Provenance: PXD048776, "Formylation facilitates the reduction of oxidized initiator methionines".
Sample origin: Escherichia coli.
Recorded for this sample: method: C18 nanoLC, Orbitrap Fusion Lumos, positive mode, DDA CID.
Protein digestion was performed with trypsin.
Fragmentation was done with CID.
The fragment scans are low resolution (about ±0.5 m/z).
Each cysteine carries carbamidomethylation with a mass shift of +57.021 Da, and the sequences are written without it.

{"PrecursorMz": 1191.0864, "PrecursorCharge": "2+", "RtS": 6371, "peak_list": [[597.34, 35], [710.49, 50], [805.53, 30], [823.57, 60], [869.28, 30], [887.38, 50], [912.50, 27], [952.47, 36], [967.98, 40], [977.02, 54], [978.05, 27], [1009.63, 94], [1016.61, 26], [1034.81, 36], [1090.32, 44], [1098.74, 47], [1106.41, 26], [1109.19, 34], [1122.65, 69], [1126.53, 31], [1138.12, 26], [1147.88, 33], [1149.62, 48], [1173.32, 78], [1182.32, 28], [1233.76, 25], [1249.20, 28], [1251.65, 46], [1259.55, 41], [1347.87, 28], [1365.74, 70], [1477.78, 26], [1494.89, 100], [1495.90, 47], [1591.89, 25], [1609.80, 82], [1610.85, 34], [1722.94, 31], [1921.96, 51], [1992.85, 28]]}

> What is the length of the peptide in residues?
A total of 21 residues.

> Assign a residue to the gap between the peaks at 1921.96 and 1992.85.
Observed 70.89, residue mass 71.04, matched to alanine (A).

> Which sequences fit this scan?
  LAEDETLDENELGEILHAIEK: 0.99

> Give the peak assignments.
597.34 = y5 | 710.49 = y6 | 805.53 = y7-H2O or y14 2+ | 823.57 = y7 | 887.38 = b8 | 912.50 = y16 2+ | 952.47 = y8 | 977.02 = y17 2+ | 1009.63 = y9 | 1016.61 = b9 | 1034.81 = y18 2+ | 1122.65 = y10 | 1182.32 = precursor-H2O 2+ | 1233.76 = y11-H2O | 1251.65 = y11 | 1259.55 = b11 | 1347.87 = y12-H2O | 1365.74 = y12 | 1477.78 = y13-NH3 | 1494.89 = y13 | 1495.90 = y13 isotope | 1591.89 = y14-H2O | 1609.80 = y14 | 1610.85 = y14 isotope | 1722.94 = y15 | 1921.96 = b17 | 1992.85 = b18

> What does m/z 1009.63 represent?
mz=1009.63; ion=y9; description=the last 9 residues (GEILHAIEK), charge 1+

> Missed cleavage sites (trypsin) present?
No.

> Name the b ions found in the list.
b8, b9, b11, b17 and b18.

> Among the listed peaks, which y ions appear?
y5, y6, y7, y8, y9, y10, y11, y12, y13, y14, y15, y16, y17 and y18.